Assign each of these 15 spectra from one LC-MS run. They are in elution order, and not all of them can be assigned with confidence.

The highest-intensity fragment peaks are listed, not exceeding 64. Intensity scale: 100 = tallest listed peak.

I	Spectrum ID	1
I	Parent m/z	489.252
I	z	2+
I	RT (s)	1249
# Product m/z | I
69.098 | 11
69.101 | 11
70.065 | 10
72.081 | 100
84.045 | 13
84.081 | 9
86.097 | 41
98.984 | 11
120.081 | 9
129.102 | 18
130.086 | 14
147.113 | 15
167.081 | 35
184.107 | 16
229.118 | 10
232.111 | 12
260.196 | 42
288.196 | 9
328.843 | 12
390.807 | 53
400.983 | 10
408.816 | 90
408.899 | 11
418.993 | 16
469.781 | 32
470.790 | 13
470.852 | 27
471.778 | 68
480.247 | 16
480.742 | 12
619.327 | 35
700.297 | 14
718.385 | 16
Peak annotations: none made
Putative peptide: none found

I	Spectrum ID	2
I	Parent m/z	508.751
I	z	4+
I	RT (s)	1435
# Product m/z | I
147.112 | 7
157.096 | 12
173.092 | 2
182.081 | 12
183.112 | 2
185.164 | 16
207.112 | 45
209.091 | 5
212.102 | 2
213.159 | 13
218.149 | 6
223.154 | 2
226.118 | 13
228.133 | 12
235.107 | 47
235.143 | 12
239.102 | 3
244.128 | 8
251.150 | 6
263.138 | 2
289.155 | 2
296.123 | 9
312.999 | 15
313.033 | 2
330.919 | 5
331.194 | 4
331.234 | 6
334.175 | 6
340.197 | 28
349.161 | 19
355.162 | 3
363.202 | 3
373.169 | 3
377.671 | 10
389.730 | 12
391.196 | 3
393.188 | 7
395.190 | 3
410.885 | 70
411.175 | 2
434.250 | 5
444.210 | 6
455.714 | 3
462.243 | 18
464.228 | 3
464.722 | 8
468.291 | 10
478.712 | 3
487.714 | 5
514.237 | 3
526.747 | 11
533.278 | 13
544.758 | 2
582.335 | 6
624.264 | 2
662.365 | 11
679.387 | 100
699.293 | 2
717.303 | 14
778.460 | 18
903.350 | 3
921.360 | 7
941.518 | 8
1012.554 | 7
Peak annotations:
147.112  y1 +K
218.149  y2 +A
331.234  y3 +I
468.291  y4 +H
582.335  y5 +N
679.387  y6 +P
340.197  y6++
778.460  y7 +V
389.730  y7++
941.518  y8 +Y
1012.554  y9 +A
244.128  b2 +DK
373.169  b3 +E
444.210  b4 +A
717.303  b7 +TDG
921.360  b9 +M[Oxidation]G
662.365  y6-NH3
226.118  b2-H2O
355.162  b3-H2O
699.293  b7-H2O
903.350  b9-H2O
228.133  int. GVA
334.175  int. VAY
349.161  int. PNH
391.196  int. GVAY
462.243  int. PNHI
533.278  int. PNHIA
Putative peptide: DKEATDGM[Oxidation]GVAYVPNHIAK [0.99]
Modifications: oxidation on M8
Bonds covered: 14 of 18
Order not shown by the fragments: D1-K2, T5-G7, M8-G9

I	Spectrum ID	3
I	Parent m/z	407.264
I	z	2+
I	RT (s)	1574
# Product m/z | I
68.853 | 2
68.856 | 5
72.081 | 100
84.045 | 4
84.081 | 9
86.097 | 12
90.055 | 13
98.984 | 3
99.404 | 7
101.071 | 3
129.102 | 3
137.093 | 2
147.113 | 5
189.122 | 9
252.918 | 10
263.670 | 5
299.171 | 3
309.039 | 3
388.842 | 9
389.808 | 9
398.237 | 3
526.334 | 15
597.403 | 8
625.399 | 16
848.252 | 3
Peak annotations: none made
Putative peptide: no confident match

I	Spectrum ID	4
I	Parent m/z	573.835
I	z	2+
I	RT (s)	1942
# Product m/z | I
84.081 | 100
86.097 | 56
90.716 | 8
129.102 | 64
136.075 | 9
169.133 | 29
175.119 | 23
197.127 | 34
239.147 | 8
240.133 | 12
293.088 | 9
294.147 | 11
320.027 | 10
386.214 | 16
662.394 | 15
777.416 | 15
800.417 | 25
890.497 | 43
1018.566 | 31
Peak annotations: none made
Putative peptide: unknown

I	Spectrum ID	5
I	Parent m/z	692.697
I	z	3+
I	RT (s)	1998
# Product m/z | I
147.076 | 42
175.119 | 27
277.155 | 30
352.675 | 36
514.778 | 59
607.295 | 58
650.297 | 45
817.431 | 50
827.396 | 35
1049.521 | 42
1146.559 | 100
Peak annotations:
650.297  y6
1049.521  y10
1146.559  y11 +P
607.295  b5
352.675  b6++ +P
817.431  b7 +L
Putative peptide: LQHNNPLLPGTLQGTEESK [0.90]
Modifications: none
Bonds covered: 6 of 18
Order not shown by the fragments: L1-N5, G10-Q13, G14-K19

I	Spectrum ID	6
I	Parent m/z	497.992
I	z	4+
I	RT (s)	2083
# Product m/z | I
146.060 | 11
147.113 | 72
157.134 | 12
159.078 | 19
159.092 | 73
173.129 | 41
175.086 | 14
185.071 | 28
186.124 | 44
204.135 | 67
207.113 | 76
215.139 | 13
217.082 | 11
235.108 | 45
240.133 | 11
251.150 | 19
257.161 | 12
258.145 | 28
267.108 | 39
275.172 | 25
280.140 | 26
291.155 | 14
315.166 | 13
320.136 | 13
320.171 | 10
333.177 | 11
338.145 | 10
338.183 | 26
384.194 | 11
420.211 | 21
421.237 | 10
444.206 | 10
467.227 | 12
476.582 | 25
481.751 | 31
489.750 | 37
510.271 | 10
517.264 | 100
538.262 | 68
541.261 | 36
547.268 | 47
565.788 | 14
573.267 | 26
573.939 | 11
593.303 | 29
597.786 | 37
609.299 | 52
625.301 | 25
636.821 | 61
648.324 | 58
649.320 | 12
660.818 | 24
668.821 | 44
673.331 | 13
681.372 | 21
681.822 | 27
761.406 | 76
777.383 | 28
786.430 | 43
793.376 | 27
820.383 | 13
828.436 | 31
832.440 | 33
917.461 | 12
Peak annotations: none made
Putative peptide: unassigned

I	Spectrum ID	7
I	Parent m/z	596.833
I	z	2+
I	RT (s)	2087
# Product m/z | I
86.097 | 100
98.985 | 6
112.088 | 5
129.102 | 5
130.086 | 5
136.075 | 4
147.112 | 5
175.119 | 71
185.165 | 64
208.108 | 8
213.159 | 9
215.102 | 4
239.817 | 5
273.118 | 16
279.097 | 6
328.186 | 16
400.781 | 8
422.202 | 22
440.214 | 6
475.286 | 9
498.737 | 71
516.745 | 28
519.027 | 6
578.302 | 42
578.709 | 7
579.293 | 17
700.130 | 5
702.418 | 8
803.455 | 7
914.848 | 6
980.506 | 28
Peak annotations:
147.112  y1 +K
475.286  y4 +SLQ
702.418  y6 +VQ
980.506  y8 +DY
213.159  b2 +IV
328.186  b3 +D
129.102  y1-H2O
130.086  y1-NH3
185.165  a2
215.102  int. VD
279.097  int. DY
86.097  immonium L/I
136.075  immonium Y
Putative peptide: IVDYVQSLQK [0.75]

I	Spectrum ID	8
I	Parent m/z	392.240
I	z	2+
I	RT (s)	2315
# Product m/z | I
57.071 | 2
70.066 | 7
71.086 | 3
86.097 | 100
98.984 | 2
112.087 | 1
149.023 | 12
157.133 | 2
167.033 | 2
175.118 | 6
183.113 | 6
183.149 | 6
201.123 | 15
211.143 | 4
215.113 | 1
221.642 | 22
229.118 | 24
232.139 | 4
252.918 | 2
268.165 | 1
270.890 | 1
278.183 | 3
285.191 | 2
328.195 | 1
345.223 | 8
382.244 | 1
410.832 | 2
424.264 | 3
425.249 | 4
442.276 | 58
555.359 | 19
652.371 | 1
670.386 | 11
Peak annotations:
175.118  y1 +R
232.139  y2 +G
345.223  y3 +I
442.276  y4 +P
221.642  y4++
555.359  y5 +L
278.183  y5++
670.386  y6 +D
229.118  b2 +LD
215.113  y2-NH3
328.195  y3-NH3
424.264  y4-H2O
425.249  y4-NH3
652.371  y6-H2O
201.123  a2
183.149  int. LP-CO
211.143  int. LP
268.165  int. PIG
70.066  immonium P
86.097  immonium L/I
112.087  immonium R-NH3
Putative peptide: LDLPIGR [0.95]
Modifications: none
Bonds covered: 6 of 6
Order not shown by the fragments: none

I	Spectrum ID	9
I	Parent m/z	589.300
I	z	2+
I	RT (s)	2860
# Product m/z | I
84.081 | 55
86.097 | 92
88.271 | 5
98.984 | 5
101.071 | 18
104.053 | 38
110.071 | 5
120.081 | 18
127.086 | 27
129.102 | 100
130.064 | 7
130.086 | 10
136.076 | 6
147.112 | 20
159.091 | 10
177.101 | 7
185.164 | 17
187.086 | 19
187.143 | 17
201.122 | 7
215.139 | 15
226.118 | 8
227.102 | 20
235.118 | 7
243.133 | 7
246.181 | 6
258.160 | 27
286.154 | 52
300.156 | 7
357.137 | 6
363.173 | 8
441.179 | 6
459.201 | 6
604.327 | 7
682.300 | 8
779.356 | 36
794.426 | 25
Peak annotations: none made
Putative peptide: unknown

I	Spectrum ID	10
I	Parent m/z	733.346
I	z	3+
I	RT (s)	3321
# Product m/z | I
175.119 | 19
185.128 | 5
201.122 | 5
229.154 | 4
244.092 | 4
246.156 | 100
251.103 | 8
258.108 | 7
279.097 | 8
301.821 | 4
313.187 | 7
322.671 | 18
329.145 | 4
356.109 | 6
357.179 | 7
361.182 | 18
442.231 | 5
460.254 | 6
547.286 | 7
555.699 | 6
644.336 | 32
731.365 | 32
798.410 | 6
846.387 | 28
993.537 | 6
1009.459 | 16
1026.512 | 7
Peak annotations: none made
Putative peptide: not identified

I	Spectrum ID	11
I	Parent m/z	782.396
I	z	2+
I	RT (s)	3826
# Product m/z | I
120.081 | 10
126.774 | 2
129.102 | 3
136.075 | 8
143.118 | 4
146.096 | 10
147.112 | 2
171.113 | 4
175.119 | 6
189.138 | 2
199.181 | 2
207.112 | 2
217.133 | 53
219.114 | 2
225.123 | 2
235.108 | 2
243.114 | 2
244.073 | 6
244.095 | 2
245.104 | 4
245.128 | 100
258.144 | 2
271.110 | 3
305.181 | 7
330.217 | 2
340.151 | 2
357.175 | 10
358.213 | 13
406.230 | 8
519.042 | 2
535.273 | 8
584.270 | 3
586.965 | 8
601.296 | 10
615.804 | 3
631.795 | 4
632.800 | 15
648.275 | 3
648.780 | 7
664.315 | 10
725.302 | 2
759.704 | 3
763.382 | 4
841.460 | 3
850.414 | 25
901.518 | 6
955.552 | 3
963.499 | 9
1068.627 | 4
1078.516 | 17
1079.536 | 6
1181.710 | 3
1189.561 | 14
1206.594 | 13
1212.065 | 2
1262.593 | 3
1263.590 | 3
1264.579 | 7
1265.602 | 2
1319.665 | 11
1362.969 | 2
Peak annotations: none made
Putative peptide: unknown

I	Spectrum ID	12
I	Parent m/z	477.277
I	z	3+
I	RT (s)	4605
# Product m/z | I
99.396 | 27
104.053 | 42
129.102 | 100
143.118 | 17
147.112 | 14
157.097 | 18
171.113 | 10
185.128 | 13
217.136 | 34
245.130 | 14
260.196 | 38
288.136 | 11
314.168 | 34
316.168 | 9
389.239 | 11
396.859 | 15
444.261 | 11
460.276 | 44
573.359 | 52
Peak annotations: none made
Putative peptide: not identified

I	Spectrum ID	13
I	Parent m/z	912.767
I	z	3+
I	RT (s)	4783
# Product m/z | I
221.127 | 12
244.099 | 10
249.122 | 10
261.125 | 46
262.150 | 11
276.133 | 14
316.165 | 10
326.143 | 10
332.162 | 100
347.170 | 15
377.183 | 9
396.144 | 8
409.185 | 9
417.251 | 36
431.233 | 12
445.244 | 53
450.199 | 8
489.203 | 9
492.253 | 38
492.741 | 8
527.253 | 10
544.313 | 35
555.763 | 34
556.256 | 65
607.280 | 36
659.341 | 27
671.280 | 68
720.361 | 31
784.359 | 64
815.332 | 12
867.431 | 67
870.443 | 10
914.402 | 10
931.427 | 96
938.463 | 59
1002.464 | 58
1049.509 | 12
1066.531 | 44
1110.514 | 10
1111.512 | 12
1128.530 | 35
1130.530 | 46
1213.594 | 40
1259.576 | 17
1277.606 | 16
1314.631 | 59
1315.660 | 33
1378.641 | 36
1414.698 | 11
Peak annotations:
262.150  y2 +SR
409.185  y3 +M[Oxidation]
556.256  y4 +F
671.280  y5 +D
784.359  y6 +I
931.427  y7 +F
1002.464  y8 +A
1130.530  y9 +Q
1277.606  y10 +F
1378.641  y11 +T
261.125  b2 +IM[Oxidation]
332.162  b3 +A
445.244  b4 +I
544.313  b5 +V
659.341  b6 +D
870.443  b8 +PN
1128.530  b11 +NSG
1259.576  b12 +M
492.253  y4-CH4SO
607.280  y5-CH4SO
720.361  y6-CH4SO
867.431  y7-CH4SO
914.402  y7-NH3
492.741  y8-H2O++
1066.531  y9-CH4SO
1213.594  y10-CH4SO
1110.514  b11-H2O
1111.512  b11-NH3
417.251  a4
221.127  int. TF-CO
249.122  int. TF
276.133  int. FQ
326.143  int. PNN
347.170  int. FQA
377.183  int. TFQ
431.233  int. M[Oxidation]AIV
Putative peptide: IM[Oxidation]AIVDPNNSGMVTFQAFIDFM[Oxidation]SR [0.99]
Modifications: oxidation on M2 and oxidation on M22
Bonds covered: 18 of 23
Order not shown by the fragments: I1-M2, P7-N8, N9-G11, S23-R24

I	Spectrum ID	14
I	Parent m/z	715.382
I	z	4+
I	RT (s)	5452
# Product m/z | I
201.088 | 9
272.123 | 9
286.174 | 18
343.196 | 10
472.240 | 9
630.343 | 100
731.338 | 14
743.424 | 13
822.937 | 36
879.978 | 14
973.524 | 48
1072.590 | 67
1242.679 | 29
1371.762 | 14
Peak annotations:
630.343  y5
743.424  y6 +I
973.524  y8 +TE
1072.590  y9 +V
1242.679  y11 +AV
1371.762  y12 +E
822.937  y15++ +TTA
286.174  b3 +TAL
731.338  b8
201.088  int. AE
272.123  int. AEA
Putative peptide: TALMDAAGVASLLTTAEAVVTEIPKEEK [0.90]
Modifications: none
Bonds covered: 9 of 27
Order not shown by the fragments: T1-L3, M4-G8, V9-L13, T14-A16, A18-V19, T21-E22, P24-K28

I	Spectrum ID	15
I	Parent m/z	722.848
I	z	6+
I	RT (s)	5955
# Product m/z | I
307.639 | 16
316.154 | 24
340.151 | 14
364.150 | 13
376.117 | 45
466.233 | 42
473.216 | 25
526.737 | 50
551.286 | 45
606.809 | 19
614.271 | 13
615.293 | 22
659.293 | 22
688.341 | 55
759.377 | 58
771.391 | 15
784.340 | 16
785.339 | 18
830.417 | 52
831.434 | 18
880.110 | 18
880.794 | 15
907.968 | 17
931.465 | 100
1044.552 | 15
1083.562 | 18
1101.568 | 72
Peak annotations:
551.286  y4
688.341  y5 +H
759.377  y6 +A
830.417  y7 +A
931.465  y8 +T
466.233  y8++
1044.552  y9 +L
1101.568  y10 +G
907.968  y16++
615.293  b6
1083.562  y10-H2O
606.809  y11-NH3++
784.340  b7-NH3
364.150  int. DTF
376.117  int. MED
473.216  int. PFNN
659.293  int. PFNNW
Putative peptide: AAPFNNWMEGAMEDLQDTFIVHTIEEIQGLTAAHEQFK [0.60]

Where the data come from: organism=Xenopus laevis. The protease here was trypsin. Tandem mass spectra were obtained on Q Exactive Plus.